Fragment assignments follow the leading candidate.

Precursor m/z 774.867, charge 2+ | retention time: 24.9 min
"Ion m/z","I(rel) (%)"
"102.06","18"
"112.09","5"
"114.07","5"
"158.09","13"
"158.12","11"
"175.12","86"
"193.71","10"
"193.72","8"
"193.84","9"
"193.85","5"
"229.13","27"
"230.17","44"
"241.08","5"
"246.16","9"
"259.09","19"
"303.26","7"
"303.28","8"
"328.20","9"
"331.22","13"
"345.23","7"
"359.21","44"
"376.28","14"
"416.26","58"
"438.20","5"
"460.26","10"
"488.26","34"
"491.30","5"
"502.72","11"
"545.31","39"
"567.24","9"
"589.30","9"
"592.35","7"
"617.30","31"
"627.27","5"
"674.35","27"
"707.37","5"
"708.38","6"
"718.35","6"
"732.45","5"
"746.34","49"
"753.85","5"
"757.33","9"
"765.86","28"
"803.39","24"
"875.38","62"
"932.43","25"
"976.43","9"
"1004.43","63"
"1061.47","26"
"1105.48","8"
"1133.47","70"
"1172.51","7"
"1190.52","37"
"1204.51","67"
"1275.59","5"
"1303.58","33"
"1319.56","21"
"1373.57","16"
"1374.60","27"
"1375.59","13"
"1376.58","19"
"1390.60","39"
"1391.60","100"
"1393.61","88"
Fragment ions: y1 (175.12), y2 (246.16), y3 (345.23), y4 (416.26), y5 (545.31), y6 (674.35), y7 (803.39), y8 (932.43), y9 (1061.47), y10 (1190.52), b1 (359.21), b2 (488.26), b3 (617.30), b4 (746.34), b5 (875.38), b6 (1004.43), b7 (1133.47), b8 (1204.51), b9 (1303.58), y1-NH3 (158.09), y2-NH3 (229.13), y3-NH3 (328.20), y10-H2O (1172.51), a1 (331.22), a2 (460.26), a3 (589.30), a4 (718.35), a6 (976.43), a7 (1105.48), a9 (1275.59), parent-H2O^2 (765.86), internal-EE-H2O (241.08), internal-EE (259.09), immonium E (102.06), immonium R-NH3 (112.09), tag ion (230.17)
Top candidate: (tmt)-EEEEEEEAVAR 0.99
Modified residues: a TMT 6/10/11-plex tag on the N-terminus; Chemical formula: C60[13C]4H102N15[15N]O28; Calculated mass: 1547.7154 Da; Share of listed intensity explained: 68%; Backbone bonds with an ion: 10 of 10; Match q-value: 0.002; Residues whose order the peaks leave open: none

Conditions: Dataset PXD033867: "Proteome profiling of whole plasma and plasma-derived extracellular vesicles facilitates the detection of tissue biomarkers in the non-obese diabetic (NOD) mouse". The sample originates from Mus musculus. Plasma from pre-diabetic NOD mice (a type 1 diabetes model) was profiled as whole depleted plasma and as plasma-derived extracellular vesicle fractions. The aim was to test whether parallel analysis increases proteome depth and helps find tissue-enriched proteins. Plasma depleted of albumin, transferrin and IgG, TMT 10-plex labelled, peptides fractionated by HiRIEF (IPG 3-10), then LC-MS/MS on Q Exactive HF. The protein sample was treated with trypsin for digestion. Tandem mass spectra were obtained on Q Exactive HF by means of HCD fragmentation.